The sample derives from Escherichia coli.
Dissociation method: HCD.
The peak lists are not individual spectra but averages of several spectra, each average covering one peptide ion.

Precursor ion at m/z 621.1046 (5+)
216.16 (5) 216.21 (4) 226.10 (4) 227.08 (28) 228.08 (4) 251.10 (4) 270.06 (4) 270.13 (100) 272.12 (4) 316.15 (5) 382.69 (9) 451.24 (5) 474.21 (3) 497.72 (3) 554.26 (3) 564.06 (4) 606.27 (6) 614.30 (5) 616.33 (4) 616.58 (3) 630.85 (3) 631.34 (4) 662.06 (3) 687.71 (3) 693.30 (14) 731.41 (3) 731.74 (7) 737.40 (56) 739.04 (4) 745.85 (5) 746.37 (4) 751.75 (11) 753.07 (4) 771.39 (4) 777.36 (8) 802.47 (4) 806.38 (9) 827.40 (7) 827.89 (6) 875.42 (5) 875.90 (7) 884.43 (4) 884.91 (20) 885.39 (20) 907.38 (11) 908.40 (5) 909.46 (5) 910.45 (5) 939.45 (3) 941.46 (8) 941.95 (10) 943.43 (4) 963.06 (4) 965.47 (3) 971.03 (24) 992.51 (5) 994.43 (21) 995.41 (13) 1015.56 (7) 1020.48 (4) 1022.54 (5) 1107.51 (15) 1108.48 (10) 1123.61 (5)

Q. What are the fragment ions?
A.
y14^2+: 884.91
y14^2+ iso1: 885.39
b10: 1107.51
b7: 806.38
y15^2+: 941.46
y6: 777.36
y13^2+: 827.40
y14-H2O^2+: 875.90
y13^2+ iso1: 827.89
y7: 909.46
y12^2+: 745.85
internal SDL: 316.15
y4: 451.24
y5: 614.30
b9: 992.51
y8: 1022.54
y9: 1123.61
b22^3+: 884.43
y10^2+: 630.85
b24^3+: 965.47
b10^2+: 554.26

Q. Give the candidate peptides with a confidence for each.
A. ISGYRNDVSDLIDYDDHTLK(+4)YYNEGK(+4) (99%)

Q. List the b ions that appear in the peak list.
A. b7, b9, b10, b22 and b24.

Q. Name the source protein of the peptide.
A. Vitamin B12 transporter BtuB (btuB, P06129), residues 453 to 478.

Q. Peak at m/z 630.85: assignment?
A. m/z 630.85 = y10^2+; the last 10 residues (HTLKYYNEGK), charge 2+.

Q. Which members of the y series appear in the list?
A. y4, y5, y6, y7, y8, y9, y10, y12, y13, y14 and y15.